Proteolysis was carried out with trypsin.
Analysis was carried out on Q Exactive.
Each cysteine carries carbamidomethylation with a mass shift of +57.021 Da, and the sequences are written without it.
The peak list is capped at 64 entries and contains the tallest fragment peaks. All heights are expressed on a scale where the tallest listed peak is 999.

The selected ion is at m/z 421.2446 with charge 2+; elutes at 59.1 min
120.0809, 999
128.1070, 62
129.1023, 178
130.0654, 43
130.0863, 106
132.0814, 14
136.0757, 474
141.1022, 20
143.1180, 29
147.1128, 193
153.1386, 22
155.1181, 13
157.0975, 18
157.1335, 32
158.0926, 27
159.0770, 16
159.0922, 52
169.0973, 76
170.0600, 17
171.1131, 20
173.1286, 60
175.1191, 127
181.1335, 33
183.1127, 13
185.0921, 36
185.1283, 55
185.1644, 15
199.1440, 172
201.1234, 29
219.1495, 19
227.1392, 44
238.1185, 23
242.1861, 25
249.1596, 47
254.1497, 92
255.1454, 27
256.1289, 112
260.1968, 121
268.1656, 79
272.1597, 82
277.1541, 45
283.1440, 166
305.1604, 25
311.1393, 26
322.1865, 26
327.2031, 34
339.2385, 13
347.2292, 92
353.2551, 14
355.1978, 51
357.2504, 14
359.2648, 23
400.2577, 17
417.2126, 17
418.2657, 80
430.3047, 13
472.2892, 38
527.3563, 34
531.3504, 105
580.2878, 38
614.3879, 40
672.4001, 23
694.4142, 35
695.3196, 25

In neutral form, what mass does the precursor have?
Subtract 1.00728 from the m/z and multiply the result by 2: 840.475 Da.

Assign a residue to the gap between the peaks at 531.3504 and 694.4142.
The interval measures 163.0638 and matches tyrosine (Y), residue mass 163.0633.

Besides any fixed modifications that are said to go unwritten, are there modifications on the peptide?
No, none.

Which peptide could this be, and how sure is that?
FYLASLK 99%

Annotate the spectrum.
147.11 is y1+; 260.20 is y2+; 347.23 is y3+; 418.27 is y4+; 531.35 is y5+; 694.41 is y6+; 311.14 is b2+; 129.10 is y1-H2O+; 130.09 is y1-NH3+; 242.19 is y2-H2O+; 400.26 is y4-H2O+; 201.12 is y4-NH3++; 283.14 is a2+; 157.13 is internal LA-CO; 159.08 is internal AS; 185.13 is internal LA; 249.16 is internal YL-CO; 254.15 is internal LAS-H2O; 272.16 is internal LAS; 277.15 is internal YL; 120.08 is imm F; 136.08 is imm Y

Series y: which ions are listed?
y1, y2, y3, y4, y5 and y6.

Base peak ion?
Identity of m/z 120.0809: imm F - the immonium ion of phenylalanine.

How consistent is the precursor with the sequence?
Error +0.1 ppm vs. calculated m/z 421.2445.

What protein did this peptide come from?
Methyl-accepting chemotaxis domain protein (TDE_0169, Q73RC1), residues 47 to 53.